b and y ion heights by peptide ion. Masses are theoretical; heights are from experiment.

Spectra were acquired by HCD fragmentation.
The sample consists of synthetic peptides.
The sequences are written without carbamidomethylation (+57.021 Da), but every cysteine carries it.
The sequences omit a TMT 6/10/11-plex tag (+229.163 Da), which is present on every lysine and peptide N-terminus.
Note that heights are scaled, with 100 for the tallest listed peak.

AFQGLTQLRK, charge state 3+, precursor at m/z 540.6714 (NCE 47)
266.69 2 y2++
301.21 100 b1
323.23 5 y3++
376.28 96 y1
387.26 5 y4++
437.79 3 y5++
448.28 61 b2
494.33 2 y6++
522.84 4 y7++
532.38 2 y2
576.33 44 b3
586.87 7 y8++
622.87 2 b9++
633.36 84 b4
645.46 1 y3
660.40 10 y9++
746.44 18 b5
773.52 2 y4
847.49 8 b6
874.57 4 y5
975.55 3 b7
987.65 2 y6
1044.67 11 y7
1172.73 3 y8

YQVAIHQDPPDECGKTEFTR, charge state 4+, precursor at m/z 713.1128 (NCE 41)
175.12 15 y1
276.17 2 y2
393.23 12 b1
423.24 9 y3
471.27 6 b6++
521.29 43 b2
523.59 2 y11+++
534.31 3 y7++
535.30 4 b7++
552.28 3 y4
555.94 5 y12+++
592.82 15 b8++
614.32 10 y8++
620.36 46 b3
653.33 3 y5
678.84 27 y9++
691.40 100 b4
736.36 9 y10++
784.88 33 y11++
804.48 49 b5
811.90 2 b12++
833.41 64 y12++
941.54 2 b6
1067.60 2 y7
1184.63 2 b8
1227.64 1 y8
1471.70 1 y10

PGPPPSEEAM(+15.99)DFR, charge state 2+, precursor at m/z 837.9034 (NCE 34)
175.12 10 y1
322.19 100 y2
327.22 2 b1
384.24 36 b2
481.30 6 b3
646.28 2 y11++
655.29 3 y5
762.43 3 b6
891.48 7 b7
1020.52 6 b8
1091.56 4 b9
1194.51 1 y10
1291.56 2 y11
1353.62 3 b11

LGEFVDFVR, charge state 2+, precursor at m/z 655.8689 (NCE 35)
175.12 57 y1
274.19 5 y2
343.25 28 b1
400.28 6 b2
421.26 100 y3
529.32 26 b3
536.28 4 y4
635.35 3 y5
676.39 29 b4
775.46 10 b5
782.42 9 y6
890.48 84 b6
911.46 3 y7
968.48 23 y8
1037.55 16 b7
1136.62 7 b8

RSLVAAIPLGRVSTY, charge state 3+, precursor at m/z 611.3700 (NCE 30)
182.08 4 y1
237.16 1 b2++
283.13 3 y2
293.70 1 b3++
343.23 4 b4++
378.75 14 b5++
414.27 93 b6++
446.75 62 y8++
470.81 100 b7++
503.29 2 y9++
519.34 4 b8++
575.88 2 b9++
682.35 7 y6
756.49 2 b5
795.44 6 y7
827.53 17 b6
892.49 46 y8
940.61 9 b7
1005.57 1 y9

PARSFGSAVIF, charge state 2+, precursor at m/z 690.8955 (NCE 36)
166.09 10 y1
279.17 12 y2
398.26 1 b2
423.25 2 b6++
466.76 21 b7++
502.28 100 b8++
551.81 99 b9++
554.36 2 b3
608.36 26 b10++
788.46 1 b5
845.48 3 b6
932.52 8 b7
1003.55 46 b8
1102.62 41 b9
1215.70 2 b10